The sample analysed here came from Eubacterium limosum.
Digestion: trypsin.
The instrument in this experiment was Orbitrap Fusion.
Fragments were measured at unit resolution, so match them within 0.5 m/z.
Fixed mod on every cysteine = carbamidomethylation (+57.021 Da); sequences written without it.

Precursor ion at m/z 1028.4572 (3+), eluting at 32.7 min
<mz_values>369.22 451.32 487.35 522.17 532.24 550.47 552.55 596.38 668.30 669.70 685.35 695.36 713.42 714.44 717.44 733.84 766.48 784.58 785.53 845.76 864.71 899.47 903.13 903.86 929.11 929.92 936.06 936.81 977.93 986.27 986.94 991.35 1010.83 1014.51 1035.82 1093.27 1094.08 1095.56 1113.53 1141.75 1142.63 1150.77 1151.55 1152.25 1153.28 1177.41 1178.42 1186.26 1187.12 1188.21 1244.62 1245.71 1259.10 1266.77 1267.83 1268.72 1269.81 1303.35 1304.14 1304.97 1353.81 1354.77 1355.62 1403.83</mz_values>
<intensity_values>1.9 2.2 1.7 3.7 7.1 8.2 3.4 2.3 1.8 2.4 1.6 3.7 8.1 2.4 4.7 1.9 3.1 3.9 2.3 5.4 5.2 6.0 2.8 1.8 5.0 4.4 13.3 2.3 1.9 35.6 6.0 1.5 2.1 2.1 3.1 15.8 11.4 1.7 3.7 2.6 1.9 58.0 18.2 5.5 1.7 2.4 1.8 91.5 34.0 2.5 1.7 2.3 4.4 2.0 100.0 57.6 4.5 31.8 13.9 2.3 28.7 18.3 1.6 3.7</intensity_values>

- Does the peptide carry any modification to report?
  No, there is none to report.

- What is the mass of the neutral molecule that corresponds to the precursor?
  3082.350 Da, i.e. (m/z − 1.00728) × 3.

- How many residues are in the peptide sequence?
  It has 27 residues.

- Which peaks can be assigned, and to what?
  717.44 = y(7) | 552.55 = y(10)++ | 864.71 = y(15)++ | 929.11 = y(16)++ | 986.27 = y(17)++ | 1035.82 = y(18)++ | 1093.27 = y(19)++ | 1150.77 = y(20)++ | 1186.26 = y(21)++ | 1267.83 = y(22)++ | 1303.35 = y(23)++ | 1353.81 = y(24)++ | 936.06 = y(25)+++ | 550.47 = b(5) | 713.42 = b(6) | 784.58 = b(7) | 899.47 = b(8) | 1014.51 = b(9) | 1113.53 = b(10) | 532.24 = b(5)-H2O | 695.36 = b(6)-H2O | 766.48 = b(7)-H2O | 451.32 = a(4) | 714.44 = b(6) isotope | 785.53 = b(7) isotope

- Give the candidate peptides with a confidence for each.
  YDVTAYADDVNENFEAYEEKPVSMAGR - 99%